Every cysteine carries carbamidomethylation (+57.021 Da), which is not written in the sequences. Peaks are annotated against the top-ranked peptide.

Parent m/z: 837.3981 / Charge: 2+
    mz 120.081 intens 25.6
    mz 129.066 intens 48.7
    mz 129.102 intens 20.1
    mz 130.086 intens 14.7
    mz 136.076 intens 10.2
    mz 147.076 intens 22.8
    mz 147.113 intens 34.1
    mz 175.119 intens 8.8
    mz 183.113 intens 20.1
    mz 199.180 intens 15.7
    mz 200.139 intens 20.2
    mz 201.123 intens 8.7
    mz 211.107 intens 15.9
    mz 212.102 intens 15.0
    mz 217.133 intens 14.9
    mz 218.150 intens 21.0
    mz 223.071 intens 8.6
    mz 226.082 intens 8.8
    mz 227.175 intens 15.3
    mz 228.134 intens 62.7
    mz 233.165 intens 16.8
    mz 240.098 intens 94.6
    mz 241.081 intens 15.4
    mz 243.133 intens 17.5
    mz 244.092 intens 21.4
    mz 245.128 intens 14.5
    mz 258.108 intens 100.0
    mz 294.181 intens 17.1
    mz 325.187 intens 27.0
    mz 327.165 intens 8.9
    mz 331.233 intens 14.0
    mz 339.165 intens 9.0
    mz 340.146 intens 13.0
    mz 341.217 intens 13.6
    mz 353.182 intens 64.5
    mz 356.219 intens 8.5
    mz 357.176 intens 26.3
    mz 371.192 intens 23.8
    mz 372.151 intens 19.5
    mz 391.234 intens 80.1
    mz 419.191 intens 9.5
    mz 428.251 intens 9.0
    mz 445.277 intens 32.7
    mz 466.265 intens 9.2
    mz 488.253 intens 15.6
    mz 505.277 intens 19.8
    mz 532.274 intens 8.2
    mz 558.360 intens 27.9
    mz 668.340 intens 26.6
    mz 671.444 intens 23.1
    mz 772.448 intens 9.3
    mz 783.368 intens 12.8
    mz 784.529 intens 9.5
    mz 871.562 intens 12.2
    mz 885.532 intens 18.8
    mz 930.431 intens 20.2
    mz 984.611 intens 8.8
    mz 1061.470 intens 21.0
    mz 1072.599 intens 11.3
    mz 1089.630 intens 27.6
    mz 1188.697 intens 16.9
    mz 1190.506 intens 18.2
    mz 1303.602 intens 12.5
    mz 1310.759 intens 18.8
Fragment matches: 120.081 [imm. F]; 129.102 [y1-H2O]; 130.086 [y1-NH3]; 136.076 [imm. Y]; 147.113 [y1]; 199.180 [int(LL-CO)]; 212.102 [int(NP)]; 217.133 [int(PF-CO)]; 227.175 [int(LL)]; 240.098 [b2-H2O]; 241.081 [b2-NH3]; 243.133 [int(LE)]; 245.128 [int(PF)]; 258.108 [b2]; 294.181 [y2]; 353.182 [b3-H2O]; 356.219 [int(LLE)]; 371.192 [b3]; 391.234 [y3]; 466.265 [b4-H2O]; 488.253 [y4-NH3]; 505.277 [y4]; 668.340 [y5]; 783.368 [y6]; 930.431 [y7]; 1061.470 [y8]; 1303.602 [y10]
Peptide matches:
  EQLLEMFDYNPFK - 0.99
Modifications: none | Cleavages seen: 10 of 12 | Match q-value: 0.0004 | Order not shown by the fragments: E1-Q2, L4-E5

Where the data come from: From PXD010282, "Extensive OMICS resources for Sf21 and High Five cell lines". Species in the dataset: Spodoptera frugiperda and Trichoplusia ni. The sample: strain: Sf21; material: cells; extract: tryptic peptides, high pH reversed-phase prefractionated; method: MaxQuant Andromeda peak list, HCD FTMS. Digestion enzyme: trypsin. Peaks come from MaxQuant's processed lists, in which most multiply charged fragments are given as 1+.